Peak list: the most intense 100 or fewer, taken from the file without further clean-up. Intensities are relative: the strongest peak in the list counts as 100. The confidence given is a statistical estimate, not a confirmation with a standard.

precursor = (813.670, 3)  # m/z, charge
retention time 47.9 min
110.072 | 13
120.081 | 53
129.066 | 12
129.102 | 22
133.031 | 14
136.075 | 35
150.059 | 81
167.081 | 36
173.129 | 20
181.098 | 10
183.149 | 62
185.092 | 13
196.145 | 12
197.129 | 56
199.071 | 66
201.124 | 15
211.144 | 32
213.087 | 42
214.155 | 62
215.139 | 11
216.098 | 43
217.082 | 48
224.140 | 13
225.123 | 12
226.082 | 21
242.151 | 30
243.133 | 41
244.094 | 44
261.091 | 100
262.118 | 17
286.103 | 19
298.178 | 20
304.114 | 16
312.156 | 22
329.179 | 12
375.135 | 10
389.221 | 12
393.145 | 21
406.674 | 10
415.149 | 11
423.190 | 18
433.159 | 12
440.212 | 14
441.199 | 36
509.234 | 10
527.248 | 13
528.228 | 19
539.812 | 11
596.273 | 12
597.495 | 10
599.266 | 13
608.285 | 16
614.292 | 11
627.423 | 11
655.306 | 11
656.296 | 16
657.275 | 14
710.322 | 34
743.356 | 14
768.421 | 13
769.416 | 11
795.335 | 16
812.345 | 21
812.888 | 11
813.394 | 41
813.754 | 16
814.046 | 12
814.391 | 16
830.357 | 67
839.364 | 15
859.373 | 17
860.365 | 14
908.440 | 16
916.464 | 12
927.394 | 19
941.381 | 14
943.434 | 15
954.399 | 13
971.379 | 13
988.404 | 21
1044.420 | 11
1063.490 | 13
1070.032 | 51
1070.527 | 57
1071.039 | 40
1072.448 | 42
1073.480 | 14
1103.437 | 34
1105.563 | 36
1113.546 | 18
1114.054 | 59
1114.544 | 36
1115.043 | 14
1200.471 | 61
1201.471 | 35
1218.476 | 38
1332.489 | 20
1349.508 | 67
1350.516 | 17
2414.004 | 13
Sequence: QLSESESSLEMDDERYFNEM
Confidence: 90%
Monoisotopic mass: 2437.9890 Da; Matched intensity: 55%; Protein: Coiled-coil domain-containing protein 6 (CCDC6, Q16204); Location: 321-340; Neutral mass: 2437.988 Da
Fragment matches: 150.059 y1; 393.145 y3; 859.373 y6; 988.404 y7; 1103.437 y8; 1218.476 y9; 1349.508 y10; 242.151 b2; 329.179 b3; 261.091 y2-H2O; 375.135 y3-H2O; 971.379 y7-NH3; 1200.471 y9-H2O; 1332.489 y10-NH3; 224.140 b2-H2O; 225.123 b2-NH3; 312.156 b3-NH3; 440.212 b4-H2O; 441.199 b4-NH3; 527.248 b5-H2O; 528.228 b5-NH3; 656.296 b6-H2O; 657.275 b6-NH3; 830.357 b8-H2O; 943.434 b9-H2O; 1073.480 b10-NH3; 860.365 b15-NH3 2+; 941.381 b16-H2O 2+; 1072.448 b18-NH3 2+; 214.155 a2; 173.129 int. LS-CO; 199.071 int. SE-H2O; 201.124 int. LS; 215.139 int. LE-CO; 216.098 int. NE-CO; 217.082 int. SE; 226.082 int. NE-H2O; 243.133 int. LE; 244.094 int. NE; 262.118 int. FN; 286.103 int. SES-H2O; 304.114 int. SES; 120.081 immonium F; 136.075 immonium Y; 1201.471 y9-H2O iso1; 1350.516 y10 iso1

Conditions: The sample under study is from Homo sapiens. Fragmentation = HCD.